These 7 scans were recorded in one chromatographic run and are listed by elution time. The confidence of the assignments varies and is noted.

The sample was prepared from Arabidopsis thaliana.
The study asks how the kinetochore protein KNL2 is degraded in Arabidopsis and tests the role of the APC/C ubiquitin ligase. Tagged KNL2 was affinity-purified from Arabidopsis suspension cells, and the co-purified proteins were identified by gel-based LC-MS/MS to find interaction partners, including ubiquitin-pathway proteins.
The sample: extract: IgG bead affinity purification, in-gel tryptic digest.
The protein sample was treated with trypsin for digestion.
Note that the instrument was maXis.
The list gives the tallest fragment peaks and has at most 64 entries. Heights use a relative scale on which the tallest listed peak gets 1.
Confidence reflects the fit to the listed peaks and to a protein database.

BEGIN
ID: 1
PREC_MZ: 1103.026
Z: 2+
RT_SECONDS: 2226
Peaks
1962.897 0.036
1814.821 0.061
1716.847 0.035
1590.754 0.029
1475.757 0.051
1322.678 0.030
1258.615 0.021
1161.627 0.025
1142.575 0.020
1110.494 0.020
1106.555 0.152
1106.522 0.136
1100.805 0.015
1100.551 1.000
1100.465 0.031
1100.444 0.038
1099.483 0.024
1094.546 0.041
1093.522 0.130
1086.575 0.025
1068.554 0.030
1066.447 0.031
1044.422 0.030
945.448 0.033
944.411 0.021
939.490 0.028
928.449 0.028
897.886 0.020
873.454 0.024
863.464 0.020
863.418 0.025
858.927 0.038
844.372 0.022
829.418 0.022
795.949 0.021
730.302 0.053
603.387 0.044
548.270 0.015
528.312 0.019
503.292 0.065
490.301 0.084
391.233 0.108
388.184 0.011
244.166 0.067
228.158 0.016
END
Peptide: GAASEAQN[Deamidated]GGAENQQSTIVFPK
Assignment confidence: high, 90%
Calculated monoisotopic mass: 2204.0346 Da
Matched intensity: 20%
Cleavages seen: 7 of 21
Fragment matches: y2 (244.166); y3 (391.233); y4 (490.301); y5 (603.387); b8 (730.302); b12 (1044.422); y10 (1161.627); y14 (1475.757); y15 (1590.754); b19 (1814.821)

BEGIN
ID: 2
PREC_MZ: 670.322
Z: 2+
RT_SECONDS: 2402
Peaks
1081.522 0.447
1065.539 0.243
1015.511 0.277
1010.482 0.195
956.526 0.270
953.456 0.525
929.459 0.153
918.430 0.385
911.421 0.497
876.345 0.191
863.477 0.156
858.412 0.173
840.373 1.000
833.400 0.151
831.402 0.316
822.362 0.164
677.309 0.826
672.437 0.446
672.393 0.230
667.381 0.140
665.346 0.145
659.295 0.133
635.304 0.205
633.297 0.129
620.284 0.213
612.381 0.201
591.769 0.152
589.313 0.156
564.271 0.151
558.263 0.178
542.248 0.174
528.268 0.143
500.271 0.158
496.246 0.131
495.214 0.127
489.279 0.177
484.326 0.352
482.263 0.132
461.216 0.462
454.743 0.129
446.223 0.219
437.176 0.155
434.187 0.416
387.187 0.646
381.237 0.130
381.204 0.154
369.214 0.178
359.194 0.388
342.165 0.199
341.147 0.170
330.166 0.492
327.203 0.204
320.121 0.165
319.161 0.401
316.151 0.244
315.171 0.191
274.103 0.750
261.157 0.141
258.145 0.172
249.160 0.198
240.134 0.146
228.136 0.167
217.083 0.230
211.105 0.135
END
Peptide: SDALLYGSVDN[Deamidated]GK
Assignment confidence: high, 95%
Calculated monoisotopic mass: 1338.6303 Da
Matched intensity: 34%
Cleavages seen: 7 of 12
Fragment matches: b3 (274.103); y3 (319.161); a4 (359.194); b4 (387.187); y4 (434.187); b5-18 (482.263); b5 (500.271); y6 (620.284); y7-18 (659.295); y7 (677.309); y8-18 (822.362); y8 (840.373); y9 (953.456)

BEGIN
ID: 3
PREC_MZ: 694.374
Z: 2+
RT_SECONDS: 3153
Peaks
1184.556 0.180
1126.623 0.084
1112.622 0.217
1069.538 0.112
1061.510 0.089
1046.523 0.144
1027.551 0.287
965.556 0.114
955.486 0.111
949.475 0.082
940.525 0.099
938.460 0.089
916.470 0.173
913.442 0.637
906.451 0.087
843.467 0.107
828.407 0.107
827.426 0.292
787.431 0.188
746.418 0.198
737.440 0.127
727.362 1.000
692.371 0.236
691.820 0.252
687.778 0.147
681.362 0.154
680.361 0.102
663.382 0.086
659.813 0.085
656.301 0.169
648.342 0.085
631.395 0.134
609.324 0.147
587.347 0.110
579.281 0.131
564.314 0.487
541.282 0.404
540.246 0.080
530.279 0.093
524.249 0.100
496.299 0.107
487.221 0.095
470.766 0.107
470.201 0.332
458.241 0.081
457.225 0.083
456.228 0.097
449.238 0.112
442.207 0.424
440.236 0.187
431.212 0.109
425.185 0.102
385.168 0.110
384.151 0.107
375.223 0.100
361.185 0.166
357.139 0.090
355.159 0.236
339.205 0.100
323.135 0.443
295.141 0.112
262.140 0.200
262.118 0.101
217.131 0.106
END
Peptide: NFVSPPN[Deamidated]MIVIR
Assignment confidence: high, 85%
Calculated monoisotopic mass: 1386.7330 Da
Matched intensity: 11%
Cleavages seen: 6 of 11
Fragment matches: b2 (262.118); b3 (361.185); y8(2+) (470.766); y5 (631.395); y6 (746.418); y7 (843.467); y8 (940.525); y9 (1027.551); y10 (1126.623)

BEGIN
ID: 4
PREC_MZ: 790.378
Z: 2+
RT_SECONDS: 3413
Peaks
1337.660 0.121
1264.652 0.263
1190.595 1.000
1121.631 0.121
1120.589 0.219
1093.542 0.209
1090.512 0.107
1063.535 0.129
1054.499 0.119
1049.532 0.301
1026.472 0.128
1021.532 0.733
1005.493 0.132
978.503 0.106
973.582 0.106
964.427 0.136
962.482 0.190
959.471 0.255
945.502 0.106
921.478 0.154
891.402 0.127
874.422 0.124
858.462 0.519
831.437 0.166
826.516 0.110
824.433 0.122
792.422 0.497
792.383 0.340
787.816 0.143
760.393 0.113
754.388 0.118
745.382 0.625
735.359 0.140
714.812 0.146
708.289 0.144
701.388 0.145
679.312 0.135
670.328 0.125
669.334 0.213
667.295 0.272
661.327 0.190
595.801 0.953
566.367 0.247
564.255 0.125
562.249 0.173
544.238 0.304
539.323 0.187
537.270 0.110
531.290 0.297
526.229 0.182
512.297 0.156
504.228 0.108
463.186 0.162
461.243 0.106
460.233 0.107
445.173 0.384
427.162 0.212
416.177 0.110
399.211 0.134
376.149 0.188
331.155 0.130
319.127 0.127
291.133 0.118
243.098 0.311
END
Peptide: [Acetyl]-EAFPGDVFYLHSR
Assignment confidence: high, 85%
Calculated monoisotopic mass: 1578.7467 Da
Matched intensity: 26%
Cleavages seen: 6 of 12
Fragment matches: b2 (243.098); y3 (399.211); y4 (512.297); b5-18 (526.229); b5 (544.238); y10(2+) (595.801); y11(2+) (669.334); internal-PGDVFY (679.312); y9 (1093.542); y10 (1190.595); y11 (1337.660)

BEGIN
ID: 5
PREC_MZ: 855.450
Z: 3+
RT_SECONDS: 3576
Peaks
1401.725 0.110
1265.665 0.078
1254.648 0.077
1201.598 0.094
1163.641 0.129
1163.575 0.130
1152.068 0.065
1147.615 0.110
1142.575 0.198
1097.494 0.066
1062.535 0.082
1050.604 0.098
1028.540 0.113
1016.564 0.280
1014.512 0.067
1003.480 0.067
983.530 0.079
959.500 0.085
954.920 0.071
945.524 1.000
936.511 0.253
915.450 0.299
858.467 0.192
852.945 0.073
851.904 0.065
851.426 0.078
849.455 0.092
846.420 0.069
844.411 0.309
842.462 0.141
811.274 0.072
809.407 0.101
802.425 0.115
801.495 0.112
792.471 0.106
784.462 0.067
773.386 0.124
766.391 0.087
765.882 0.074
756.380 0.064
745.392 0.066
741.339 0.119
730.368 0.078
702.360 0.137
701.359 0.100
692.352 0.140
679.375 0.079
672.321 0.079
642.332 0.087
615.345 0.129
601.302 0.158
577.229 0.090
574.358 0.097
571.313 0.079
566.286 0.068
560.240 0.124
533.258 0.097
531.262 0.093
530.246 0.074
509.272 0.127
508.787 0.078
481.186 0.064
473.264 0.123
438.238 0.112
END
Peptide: [Acetyl]-VETGMIKPGM[Oxidation]VVTFAPTGLTTEVK
Assignment confidence: very low, 35%
Fragment matches: y9(2+) (473.264); y10(2+) (508.787); b5 (560.240); internal-PTGLTT (571.313); b11(2+) (601.302); b12-17(2+) (642.332); b13-18(2+) (692.352); b13(2+) (701.359); b14-18(2+) (765.882); b14-17(2+) (766.391); parent-18(3+) (849.455); y9 (945.524); y10 (1016.564); y22(2+) (1147.615); y11 (1163.641); b11 (1201.598); b13 (1401.725)

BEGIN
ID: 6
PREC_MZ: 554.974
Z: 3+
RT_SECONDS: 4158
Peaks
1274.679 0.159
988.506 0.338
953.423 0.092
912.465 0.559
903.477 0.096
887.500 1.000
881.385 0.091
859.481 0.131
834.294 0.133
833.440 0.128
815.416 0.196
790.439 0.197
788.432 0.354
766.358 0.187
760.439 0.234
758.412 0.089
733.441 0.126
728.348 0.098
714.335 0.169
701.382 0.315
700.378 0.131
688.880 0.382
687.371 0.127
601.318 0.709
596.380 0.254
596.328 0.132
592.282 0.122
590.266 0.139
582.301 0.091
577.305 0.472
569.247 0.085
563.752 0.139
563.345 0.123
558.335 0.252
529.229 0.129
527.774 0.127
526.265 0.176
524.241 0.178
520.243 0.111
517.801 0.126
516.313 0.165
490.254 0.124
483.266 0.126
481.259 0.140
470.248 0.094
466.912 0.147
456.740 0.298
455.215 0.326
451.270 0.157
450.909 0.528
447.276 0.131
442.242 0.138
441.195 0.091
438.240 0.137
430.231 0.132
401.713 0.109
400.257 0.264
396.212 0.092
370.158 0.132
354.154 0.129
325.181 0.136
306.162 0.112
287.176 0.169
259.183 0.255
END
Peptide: [Delta:H(2)C(2)]-LFLLTHPDVPDIEK
Assignment confidence: moderate, 80%
Fragment matches: a2 (259.183); b2 (287.176); b3 (400.257); internal-PDIE (455.215); y8(2+) (456.740); b5-18 (596.380); y5 (601.318); y12(2+) (688.880); y6 (700.378); b6-18 (733.441); y7 (815.416); y8 (912.465); b11 (1274.679)

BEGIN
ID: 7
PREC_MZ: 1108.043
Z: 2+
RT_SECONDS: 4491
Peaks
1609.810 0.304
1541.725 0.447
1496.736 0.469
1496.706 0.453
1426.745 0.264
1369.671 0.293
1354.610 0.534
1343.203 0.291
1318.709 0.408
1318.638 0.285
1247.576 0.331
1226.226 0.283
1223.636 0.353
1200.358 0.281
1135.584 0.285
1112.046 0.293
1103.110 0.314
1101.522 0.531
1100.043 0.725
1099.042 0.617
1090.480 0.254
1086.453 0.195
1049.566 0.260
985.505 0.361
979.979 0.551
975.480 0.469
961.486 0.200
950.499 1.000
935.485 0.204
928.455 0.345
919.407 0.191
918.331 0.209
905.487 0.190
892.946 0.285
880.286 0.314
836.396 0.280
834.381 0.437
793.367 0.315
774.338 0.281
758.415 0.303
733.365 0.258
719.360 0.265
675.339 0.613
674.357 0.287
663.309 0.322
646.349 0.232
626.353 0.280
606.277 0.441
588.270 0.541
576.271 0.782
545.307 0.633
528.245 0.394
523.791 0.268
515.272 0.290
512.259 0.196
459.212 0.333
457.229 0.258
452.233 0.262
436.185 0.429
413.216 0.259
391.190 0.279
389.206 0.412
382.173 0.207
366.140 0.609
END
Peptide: [Acetyl]-LTDSFLDGTSSVYLEELQR
Assignment confidence: high, 85%
Calculated monoisotopic mass: 2214.0692 Da
Matched intensity: 31%
Cleavages seen: 10 of 18
Fragment matches: b4 (459.212); y4 (545.307); b5-18 (588.270); b5 (606.277); y5 (674.357); b6 (719.360); b7 (834.381); y7 (950.499); y17(2+) (979.979); y8 (1049.566); parent-18(2+) (1099.042); y10 (1223.636); b12-18 (1247.576); y13 (1496.736); b14 (1541.725); y14 (1609.810)